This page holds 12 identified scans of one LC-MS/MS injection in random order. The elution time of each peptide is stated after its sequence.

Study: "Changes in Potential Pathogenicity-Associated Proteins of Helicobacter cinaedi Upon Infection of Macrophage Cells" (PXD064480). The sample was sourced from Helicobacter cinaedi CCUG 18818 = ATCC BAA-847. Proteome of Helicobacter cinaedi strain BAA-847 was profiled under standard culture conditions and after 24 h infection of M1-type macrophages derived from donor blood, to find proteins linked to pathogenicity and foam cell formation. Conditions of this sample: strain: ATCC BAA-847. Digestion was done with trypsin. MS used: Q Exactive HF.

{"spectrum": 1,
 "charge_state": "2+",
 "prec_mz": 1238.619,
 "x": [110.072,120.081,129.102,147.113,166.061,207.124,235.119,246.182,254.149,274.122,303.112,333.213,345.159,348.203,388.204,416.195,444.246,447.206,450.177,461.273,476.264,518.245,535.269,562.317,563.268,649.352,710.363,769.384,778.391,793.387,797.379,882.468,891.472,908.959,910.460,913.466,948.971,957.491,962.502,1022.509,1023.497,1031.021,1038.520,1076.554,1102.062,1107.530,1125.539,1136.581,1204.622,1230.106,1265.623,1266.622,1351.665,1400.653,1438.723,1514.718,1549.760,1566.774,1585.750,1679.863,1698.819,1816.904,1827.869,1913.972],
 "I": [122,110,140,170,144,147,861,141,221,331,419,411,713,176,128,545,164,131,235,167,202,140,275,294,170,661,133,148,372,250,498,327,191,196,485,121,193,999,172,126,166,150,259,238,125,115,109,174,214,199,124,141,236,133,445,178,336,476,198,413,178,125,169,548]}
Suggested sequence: LC(+57.02)AAFPHIQSFQNALESTQSVK
Probability correct: 99%
Ion assignments: 147.113 y1 +K, 246.182 y2 +V, 333.213 y3 +S, 461.273 y4 +Q, 562.317 y5 +T, 649.352 y6 +S, 778.391 y7 +E, 891.472 y8 +L, 962.502 y9 +A, 1076.554 y10 +N, 1204.622 y11 +Q, 1351.665 y12 +F, 1438.723 y13 +S, 1566.774 y14 +Q, 1679.863 y15 +I, 1816.904 y16 +H, 908.959 y16(2+), 1913.972 y17 +P, 957.491 y17(2+), 1031.021 y18(2+) +F, 1102.062 y20(2+) +AA, 274.122 b2 +LC(+57.02), 345.159 b3 +A, 416.195 b4 +A, 563.268 b5 +F, 797.379 b7 +PH, 910.460 b8 +I, 1038.520 b9 +Q, 1125.539 b10 +S, 1400.653 b12 +FQ, 1514.718 b13 +N, 1585.750 b14 +A, 793.387 b14(2+), 1698.819 b15 +L, 1827.869 b16 +E, 129.102 y1-H2O, 444.246 y4-NH3, 1549.760 y14-NH3, 1022.509 y18-NH3(2+), 1107.530 b10-H2O, 948.971 b17-H2O(2+), 535.269 a5, 769.384 a7, 882.468 a8, 1230.106 precursor-NH3(2+), 207.124 int(PH-CO), 235.119 int(PH), 303.112 int(C(+57.02)AA), 348.203 int(PHI), 450.177 int(C(+57.02)AAF), 476.264 int(PHIQ), 710.363 int(PHIQSF), 110.072 immonium H, 120.081 immonium F
Recorded at 108.8 min

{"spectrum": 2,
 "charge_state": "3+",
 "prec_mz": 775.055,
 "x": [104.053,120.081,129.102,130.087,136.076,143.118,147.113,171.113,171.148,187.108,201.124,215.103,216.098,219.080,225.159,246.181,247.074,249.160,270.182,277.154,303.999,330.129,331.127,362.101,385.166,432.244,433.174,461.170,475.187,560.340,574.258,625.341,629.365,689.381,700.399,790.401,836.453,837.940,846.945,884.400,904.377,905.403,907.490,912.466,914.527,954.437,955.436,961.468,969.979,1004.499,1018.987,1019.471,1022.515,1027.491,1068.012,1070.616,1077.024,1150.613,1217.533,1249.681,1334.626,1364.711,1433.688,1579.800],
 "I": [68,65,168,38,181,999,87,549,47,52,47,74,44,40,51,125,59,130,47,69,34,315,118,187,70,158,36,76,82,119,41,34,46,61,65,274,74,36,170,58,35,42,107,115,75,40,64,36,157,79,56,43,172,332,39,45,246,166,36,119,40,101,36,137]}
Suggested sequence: AVVDDMISQDVKDAFEKGEVK
Probability correct: 99%
Ion assignments: 147.113 y1 +K, 246.181 y2 +V, 432.244 y4 +GE, 560.340 y5 +K, 689.381 y6 +E, 836.453 y7 +F, 907.490 y8 +A, 1022.515 y9 +D, 1150.613 y10 +K, 1249.681 y11 +V, 625.341 y11(2+), 1364.711 y12 +D, 1579.800 y14 +SQ, 790.401 y14(2+), 846.945 y15(2+) +I, 912.466 y16(2+) +M, 969.979 y17(2+) +D, 1027.491 y18(2+) +D, 1077.024 y19(2+) +V, 171.113 b2 +AV, 270.182 b3 +V, 129.102 y1-H2O, 130.087 y1-NH3, 1004.499 y9-H2O, 837.940 y15-H2O(2+), 961.468 y17-NH3(2+), 1018.987 y18-NH3(2+), 1068.012 y19-H2O(2+), 143.118 a2, 187.108 int(VD-CO), 201.124 int(IS), 215.103 int(VD), 216.098 int(SQ), 219.080 int(DM-CO), 247.074 int(DM), 330.129 int(VDD), 331.127 int(SQD), 362.101 int(DDM), 461.170 int(VDDM), 475.187 int(DDMI), 104.053 immonium M, 120.081 immonium F
Recorded at 105.9 min

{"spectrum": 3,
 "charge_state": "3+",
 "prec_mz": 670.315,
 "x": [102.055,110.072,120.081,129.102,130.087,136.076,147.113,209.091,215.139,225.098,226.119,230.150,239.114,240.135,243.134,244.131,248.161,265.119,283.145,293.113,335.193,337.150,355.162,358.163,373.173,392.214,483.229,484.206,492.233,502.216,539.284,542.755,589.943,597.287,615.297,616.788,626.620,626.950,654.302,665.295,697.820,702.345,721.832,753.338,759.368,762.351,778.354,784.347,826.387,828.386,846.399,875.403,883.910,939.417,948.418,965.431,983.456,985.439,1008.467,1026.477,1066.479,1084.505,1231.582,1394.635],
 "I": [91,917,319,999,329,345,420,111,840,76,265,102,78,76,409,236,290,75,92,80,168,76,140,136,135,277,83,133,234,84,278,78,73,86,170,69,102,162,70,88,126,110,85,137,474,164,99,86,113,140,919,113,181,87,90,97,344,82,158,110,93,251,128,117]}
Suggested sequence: LEDKEYFTHSGYFGSTK
Probability correct: 99%
Ion assignments: 147.113 y1 +K, 248.161 y2 +T, 335.193 y3 +S, 392.214 y4 +G, 539.284 y5 +F, 702.345 y6 +Y, 759.368 y7 +G, 846.399 y8 +S, 983.456 y9 +H, 492.233 y9(2+), 1084.505 y10 +T, 542.755 y10(2+), 1231.582 y11 +F, 1394.635 y12 +Y, 697.820 y12(2+), 762.351 y13(2+) +E, 826.387 y14(2+) +K, 883.910 y15(2+) +D, 948.418 y16(2+) +E, 243.134 b2 +LE, 358.163 b3 +D, 615.297 b5 +KE, 778.354 b6 +Y, 1026.477 b8 +FT, 654.302 b11(2+) +HSG, 129.102 y1-H2O, 130.087 y1-NH3, 230.150 y2-H2O, 828.386 y8-H2O, 483.229 y9-H2O(2+), 753.338 y13-H2O(2+), 939.417 y16-H2O(2+), 597.287 b5-H2O, 1008.467 b8-H2O, 616.788 b10-H2O(2+), 215.139 a2, 225.098 int(HS), 239.114 int(TH), 244.131 int(DK), 265.119 int(EY-CO), 293.113 int(EY), 355.162 int(EDK-H2O), 373.173 int(EDK), 502.216 int(EDKE), 102.055 immonium E, 110.072 immonium H, 120.081 immonium F, 136.076 immonium Y
Recorded at 64.4 min

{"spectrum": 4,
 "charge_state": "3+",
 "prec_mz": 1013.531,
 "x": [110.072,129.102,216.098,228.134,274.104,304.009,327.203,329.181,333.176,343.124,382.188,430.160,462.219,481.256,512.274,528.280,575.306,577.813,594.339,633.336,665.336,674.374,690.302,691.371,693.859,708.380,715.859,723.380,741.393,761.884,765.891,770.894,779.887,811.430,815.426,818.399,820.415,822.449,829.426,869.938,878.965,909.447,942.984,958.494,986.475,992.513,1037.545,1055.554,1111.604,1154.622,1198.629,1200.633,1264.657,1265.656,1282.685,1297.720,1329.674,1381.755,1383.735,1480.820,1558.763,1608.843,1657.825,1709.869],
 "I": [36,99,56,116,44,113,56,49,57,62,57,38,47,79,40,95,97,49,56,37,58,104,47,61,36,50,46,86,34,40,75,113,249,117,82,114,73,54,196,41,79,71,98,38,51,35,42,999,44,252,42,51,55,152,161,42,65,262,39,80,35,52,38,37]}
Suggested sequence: GDTSSGGKKPATLETGAVVQVPFHVLEGEK
Probability correct: 99%
Ion assignments: 333.176 y3 +GEK, 462.219 y4 +E, 575.306 y5 +L, 674.374 y6 +V, 811.430 y7 +H, 958.494 y8 +F, 1055.554 y9 +P, 528.280 y9(2+), 1154.622 y10 +V, 577.813 y10(2+), 1282.685 y11 +Q, 1381.755 y12 +V, 691.371 y12(2+), 1480.820 y13 +V, 1608.843 y15 +GA, 274.104 b3 +GDT, 690.302 b8, 818.399 b9 +K, 986.475 b11 +PA, 1200.633 b13 +TL, 1329.674 b14 +E, 665.336 b14(2+), 715.859 b15(2+) +T, 1558.763 b17 +GA, 779.887 b17(2+), 1657.825 b18 +V, 829.426 b18(2+), 878.965 b19(2+) +V, 942.984 b20(2+) +Q, 992.513 b21(2+) +V, 129.102 y1-H2O, 329.181 y6-NH3(2+), 1037.545 y9-H2O, 1264.657 y11-H2O, 1265.656 y11-NH3, 633.336 y11-NH3(2+), 343.124 b4-H2O, 430.160 b5-H2O, 770.894 b17-H2O(2+), 820.415 b18-H2O(2+), 869.938 b19-H2O(2+), 228.134 int(VQ), 327.203 int(VVQ), 382.188 int(PFH), 481.256 int(VPFH), 512.274 int(PATLE), 594.339 int(PFHVL), 723.380 int(PFHVLE), 110.072 immonium H
Recorded at 92.4 min

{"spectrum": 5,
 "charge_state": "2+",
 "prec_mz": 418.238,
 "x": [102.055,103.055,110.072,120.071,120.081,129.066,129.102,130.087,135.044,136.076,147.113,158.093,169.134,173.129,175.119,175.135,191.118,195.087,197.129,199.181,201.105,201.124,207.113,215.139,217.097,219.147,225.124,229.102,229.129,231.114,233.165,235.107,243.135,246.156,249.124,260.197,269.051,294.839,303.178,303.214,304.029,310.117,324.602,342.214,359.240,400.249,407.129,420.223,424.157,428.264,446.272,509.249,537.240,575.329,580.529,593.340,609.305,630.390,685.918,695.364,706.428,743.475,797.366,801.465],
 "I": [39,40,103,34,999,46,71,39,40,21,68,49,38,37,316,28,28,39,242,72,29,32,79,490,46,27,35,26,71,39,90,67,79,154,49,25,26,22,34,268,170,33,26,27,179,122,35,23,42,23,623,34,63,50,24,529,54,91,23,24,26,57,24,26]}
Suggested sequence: ELFSLAR
Probability correct: 99%
Ion assignments: 175.119 y1 +R, 246.156 y2 +A, 359.240 y3 +L, 446.272 y4 +S, 593.340 y5 +F, 706.428 y6 +L, 243.135 b2 +EL, 158.093 y1-NH3, 229.129 y2-NH3, 342.214 y3-NH3, 428.264 y4-H2O, 575.329 y5-H2O, 225.124 b2-H2O, 102.055 a1, 215.139 a2, 173.129 int(SL-CO), 201.124 int(SL), 207.113 int(FS-CO), 217.097 int(FS-H2O), 235.107 int(FS), 120.081 immonium F
Recorded at 78.5 min

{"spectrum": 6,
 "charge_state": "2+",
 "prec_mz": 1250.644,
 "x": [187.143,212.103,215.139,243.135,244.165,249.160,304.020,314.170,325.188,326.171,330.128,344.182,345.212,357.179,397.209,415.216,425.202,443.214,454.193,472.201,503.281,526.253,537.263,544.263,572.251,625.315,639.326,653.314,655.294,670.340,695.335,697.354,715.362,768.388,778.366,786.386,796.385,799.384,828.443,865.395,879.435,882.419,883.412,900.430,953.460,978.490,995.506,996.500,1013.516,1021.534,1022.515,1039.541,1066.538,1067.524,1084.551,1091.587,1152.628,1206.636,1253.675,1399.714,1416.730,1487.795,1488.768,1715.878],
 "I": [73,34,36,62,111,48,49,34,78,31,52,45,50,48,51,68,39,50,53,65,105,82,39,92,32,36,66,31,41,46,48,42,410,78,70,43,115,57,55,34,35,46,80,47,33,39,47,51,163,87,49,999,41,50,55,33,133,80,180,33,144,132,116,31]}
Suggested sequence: TIEAELENLAYTIPNLPDSATPK
Probability correct: 99%
Ion assignments: 244.165 y2 +PK, 345.212 y3 +T, 503.281 y5 +SA, 715.362 y7 +PD, 828.443 y8 +L, 1039.541 y10 +PN, 1152.628 y11 +I, 1253.675 y12 +T, 1416.730 y13 +Y, 215.139 b2 +TI, 344.182 b3 +E, 415.216 b4 +A, 544.263 b5 +E, 786.386 b7 +LE, 900.430 b8 +N, 1013.516 b9 +L, 1084.551 b10 +A, 697.354 y7-H2O, 1021.534 y10-H2O, 1022.515 y10-NH3, 1399.714 y13-NH3, 326.171 b3-H2O, 397.209 b4-H2O, 526.253 b5-H2O, 639.326 b6-H2O, 882.419 b8-H2O, 883.412 b8-NH3, 995.506 b9-H2O, 996.500 b9-NH3, 1066.538 b10-H2O, 1067.524 b10-NH3, 187.143 a2, 212.103 int(PN), 243.135 int(IE), 314.170 int(IEA), 325.188 int(IPN), 330.128 int(EAE), 357.179 int(LEN), 443.214 int(IEAE), 472.201 int(PDSAT), 537.263 int(PNLPD)
Recorded at 121.8 min

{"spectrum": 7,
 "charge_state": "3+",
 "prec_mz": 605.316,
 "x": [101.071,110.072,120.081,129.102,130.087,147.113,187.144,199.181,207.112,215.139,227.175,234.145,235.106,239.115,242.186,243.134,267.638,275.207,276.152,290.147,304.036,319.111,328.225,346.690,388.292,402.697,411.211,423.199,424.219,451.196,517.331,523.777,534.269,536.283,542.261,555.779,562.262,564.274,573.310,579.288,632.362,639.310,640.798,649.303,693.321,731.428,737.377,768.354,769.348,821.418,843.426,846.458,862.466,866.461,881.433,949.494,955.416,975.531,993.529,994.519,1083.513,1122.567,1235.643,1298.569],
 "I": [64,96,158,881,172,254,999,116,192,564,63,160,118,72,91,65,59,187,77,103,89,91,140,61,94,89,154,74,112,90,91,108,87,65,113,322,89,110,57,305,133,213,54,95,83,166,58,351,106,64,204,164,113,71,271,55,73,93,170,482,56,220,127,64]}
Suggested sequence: KPDTHLEFDVDELKK
Probability correct: 99%
Ion assignments: 147.113 y1 +K, 275.207 y2 +K, 388.292 y3 +L, 517.331 y4 +E, 632.362 y5 +D, 731.428 y6 +V, 846.458 y7 +D, 993.529 y8 +F, 1122.567 y9 +E, 1235.643 y10 +L, 737.377 y12(2+) +TH, 843.426 y14(2+) +PD, 579.288 b5, 290.147 b5(2+), 346.690 b6(2+) +L, 821.418 b7 +E, 411.211 b7(2+), 1083.513 b9 +FD, 542.261 b9(2+), 649.303 b11(2+) +VD, 129.102 y1-H2O, 130.087 y1-NH3, 424.219 b4-H2O, 562.262 b5-NH3, 402.697 b7-NH3(2+), 640.798 b11-NH3(2+), 451.196 int(PDTH), 564.274 int(PDTHL), 693.321 int(PDTHLE), 110.072 immonium H, 120.081 immonium F
Recorded at 64.0 min

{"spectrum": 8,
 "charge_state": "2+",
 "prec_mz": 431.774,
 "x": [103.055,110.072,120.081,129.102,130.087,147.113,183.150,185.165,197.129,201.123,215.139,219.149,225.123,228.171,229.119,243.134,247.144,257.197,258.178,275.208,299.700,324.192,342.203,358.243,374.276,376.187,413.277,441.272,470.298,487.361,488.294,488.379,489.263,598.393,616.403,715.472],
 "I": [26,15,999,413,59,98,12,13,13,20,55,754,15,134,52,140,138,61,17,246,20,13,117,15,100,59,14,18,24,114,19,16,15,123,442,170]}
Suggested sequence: FVEKVLK
Probability correct: 95%
Ion assignments: 147.113 y1 +K, 487.361 y4 +KVL, 616.403 y5 +E, 715.472 y6 +V, 358.243 y6(2+), 247.144 b2 +FV, 376.187 b3 +E, 129.102 y1-H2O, 130.087 y1-NH3, 598.393 y5-H2O, 299.700 y5-H2O(2+), 219.149 a2, 201.123 int(VE-CO), 228.171 int(KV), 229.119 int(VE), 470.298 int(EKVL), 120.081 immonium F
Recorded at 56.1 min

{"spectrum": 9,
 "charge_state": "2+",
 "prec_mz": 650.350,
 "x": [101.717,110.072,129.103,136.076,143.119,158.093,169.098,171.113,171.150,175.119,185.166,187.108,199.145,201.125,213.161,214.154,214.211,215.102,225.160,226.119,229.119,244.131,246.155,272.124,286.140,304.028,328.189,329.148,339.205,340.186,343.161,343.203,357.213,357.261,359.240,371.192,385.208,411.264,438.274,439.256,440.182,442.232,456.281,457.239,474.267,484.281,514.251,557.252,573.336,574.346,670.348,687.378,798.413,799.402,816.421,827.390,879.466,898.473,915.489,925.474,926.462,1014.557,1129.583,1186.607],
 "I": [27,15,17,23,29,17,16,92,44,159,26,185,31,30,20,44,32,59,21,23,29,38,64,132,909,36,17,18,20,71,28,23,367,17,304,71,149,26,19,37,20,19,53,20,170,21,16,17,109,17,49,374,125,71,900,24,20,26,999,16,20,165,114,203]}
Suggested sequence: LGDVVENVDLAR
Probability correct: 99%
Ion assignments: 175.119 y1 +R, 246.155 y2 +A, 359.240 y3 +L, 474.267 y4 +D, 573.336 y5 +V, 687.378 y6 +N, 816.421 y7 +E, 915.489 y8 +V, 1014.557 y9 +V, 1129.583 y10 +D, 1186.607 y11 +G, 171.113 b2 +LG, 286.140 b3 +D, 385.208 b4 +V, 484.281 b5 +V, 158.093 y1-NH3, 457.239 y4-NH3, 670.348 y6-NH3, 798.413 y7-H2O, 799.402 y7-NH3, 143.119 a2, 357.213 a4, 456.281 a5, 171.150 int(VV-CO), 187.108 int(DV-CO), 199.145 int(VV), 201.125 int(VE-CO), 215.102 int(DV), 229.119 int(VE), 272.124 int(GDV), 328.189 int(VVE), 329.148 int(NVD), 343.161 int(VEN), 371.192 int(GDVV), 442.232 int(VVEN)
Recorded at 79.9 min

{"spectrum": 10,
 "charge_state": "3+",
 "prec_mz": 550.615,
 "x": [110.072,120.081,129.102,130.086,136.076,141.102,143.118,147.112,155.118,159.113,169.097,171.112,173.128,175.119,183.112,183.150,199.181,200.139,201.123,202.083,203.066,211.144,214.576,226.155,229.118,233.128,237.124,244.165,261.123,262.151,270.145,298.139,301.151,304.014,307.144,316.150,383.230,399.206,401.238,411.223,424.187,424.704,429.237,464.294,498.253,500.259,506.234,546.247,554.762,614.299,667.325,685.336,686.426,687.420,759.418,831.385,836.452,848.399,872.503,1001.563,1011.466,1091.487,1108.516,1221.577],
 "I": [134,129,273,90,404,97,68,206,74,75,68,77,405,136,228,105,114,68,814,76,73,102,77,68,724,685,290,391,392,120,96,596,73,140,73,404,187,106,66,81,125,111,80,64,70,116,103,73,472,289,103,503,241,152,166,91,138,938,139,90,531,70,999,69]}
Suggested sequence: IDSILPYYANTHSR
Probability correct: 99%
Ion assignments: 175.119 y1 +R, 262.151 y2 +S, 399.206 y3 +H, 500.259 y4 +T, 614.299 y5 +N, 685.336 y6 +A, 848.399 y7 +Y, 424.704 y7(2+), 1011.466 y8 +Y, 506.234 y8(2+), 1108.516 y9 +P, 554.762 y9(2+), 229.118 b2 +ID, 316.150 b3 +S, 429.237 b4 +I, 667.325 y6-H2O, 831.385 y7-NH3, 1091.487 y9-NH3, 546.247 y9-NH3(2+), 298.139 b3-H2O, 411.223 b4-H2O, 201.123 a2, 401.238 a4, 183.150 int(LP-CO), 203.066 int(DS), 211.144 int(LP), 233.128 int(PY-CO), 261.123 int(PY), 424.187 int(PYY), 110.072 immonium H, 136.076 immonium Y
Recorded at 76.9 min

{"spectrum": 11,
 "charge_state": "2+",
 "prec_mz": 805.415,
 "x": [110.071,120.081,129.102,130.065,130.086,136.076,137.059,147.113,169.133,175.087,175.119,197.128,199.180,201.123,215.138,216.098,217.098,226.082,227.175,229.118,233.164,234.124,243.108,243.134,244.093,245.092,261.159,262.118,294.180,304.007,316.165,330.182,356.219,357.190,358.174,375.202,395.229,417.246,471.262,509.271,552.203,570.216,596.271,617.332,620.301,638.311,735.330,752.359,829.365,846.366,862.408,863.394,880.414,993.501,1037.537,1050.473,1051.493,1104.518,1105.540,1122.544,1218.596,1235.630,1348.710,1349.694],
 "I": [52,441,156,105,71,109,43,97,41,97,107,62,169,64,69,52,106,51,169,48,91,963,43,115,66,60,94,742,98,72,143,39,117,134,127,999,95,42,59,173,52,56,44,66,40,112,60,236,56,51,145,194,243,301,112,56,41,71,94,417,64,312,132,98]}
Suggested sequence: NFLLEIQNENTFK
Probability correct: 99%
Ion assignments: 147.113 y1 +K, 294.180 y2 +F, 395.229 y3 +T, 509.271 y4 +N, 638.311 y5 +E, 752.359 y6 +N, 880.414 y7 +Q, 993.501 y8 +I, 1122.544 y9 +E, 1235.630 y10 +L, 1348.710 y11 +L, 262.118 b2 +NF, 375.202 b3 +L, 617.332 b5 +LE, 129.102 y1-H2O, 130.086 y1-NH3, 620.301 y5-H2O, 735.330 y6-NH3, 862.408 y7-H2O, 863.394 y7-NH3, 1218.596 y10-NH3, 245.092 b2-NH3, 357.190 b3-H2O, 358.174 b3-NH3, 471.262 b4-NH3, 234.124 a2, 199.180 int(LL-CO), 215.138 int(LE-CO), 216.098 int(NT), 226.082 int(NE-H2O), 227.175 int(LL), 233.164 int(FL-CO), 243.108 int(QN), 243.134 int(LE), 244.093 int(NE), 261.159 int(FL), 356.219 int(LLE), 120.081 immonium F
Recorded at 110.4 min

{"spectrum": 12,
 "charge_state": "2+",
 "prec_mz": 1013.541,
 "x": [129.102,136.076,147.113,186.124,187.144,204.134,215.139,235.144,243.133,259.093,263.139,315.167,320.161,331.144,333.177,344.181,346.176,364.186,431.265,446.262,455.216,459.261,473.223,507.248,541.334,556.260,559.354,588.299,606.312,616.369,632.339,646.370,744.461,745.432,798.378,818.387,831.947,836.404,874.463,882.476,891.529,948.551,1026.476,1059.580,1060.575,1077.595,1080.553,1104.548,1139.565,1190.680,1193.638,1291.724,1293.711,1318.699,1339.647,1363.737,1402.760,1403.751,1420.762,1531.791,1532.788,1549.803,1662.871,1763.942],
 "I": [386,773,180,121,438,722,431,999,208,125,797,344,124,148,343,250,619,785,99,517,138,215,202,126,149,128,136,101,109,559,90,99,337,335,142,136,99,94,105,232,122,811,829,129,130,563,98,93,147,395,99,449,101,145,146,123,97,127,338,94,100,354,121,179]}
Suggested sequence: YVTLEETLEGFKGILEGK
Probability correct: 99%
Ion assignments: 147.113 y1 +K, 204.134 y2 +G, 333.177 y3 +E, 446.262 y4 +L, 616.369 y6 +GI, 744.461 y7 +K, 891.529 y8 +F, 948.551 y9 +G, 1077.595 y10 +E, 1190.680 y11 +L, 1291.724 y12 +T, 646.370 y12(2+), 1420.762 y13 +E, 1549.803 y14 +E, 831.947 y15(2+) +L, 1763.942 y16 +T, 882.476 y16(2+), 263.139 b2 +YV, 364.186 b3 +T, 606.312 b5 +LE, 836.404 b7 +ET, 129.102 y1-H2O, 186.124 y2-H2O, 315.167 y3-H2O, 541.334 y5-H2O, 1059.580 y10-H2O, 1060.575 y10-NH3, 1402.760 y13-H2O, 1403.751 y13-NH3, 1531.791 y14-H2O, 1532.788 y14-NH3, 346.176 b3-H2O, 459.261 b4-H2O, 588.299 b5-H2O, 818.387 b7-H2O, 235.144 a2, 187.144 int(TL-CO), 215.139 int(TL), 243.133 int(LE), 259.093 int(EE), 344.181 int(TLE), 473.223 int(TLEE), 136.076 immonium Y
Another precursor seems to contribute: IGC(+57.02)LNMSLIPMLC(+57.02)GSSFK [z=2] - 331.144 b3, 798.378 y7, 1026.476 y9, 1139.565 y10
Recorded at 120.7 min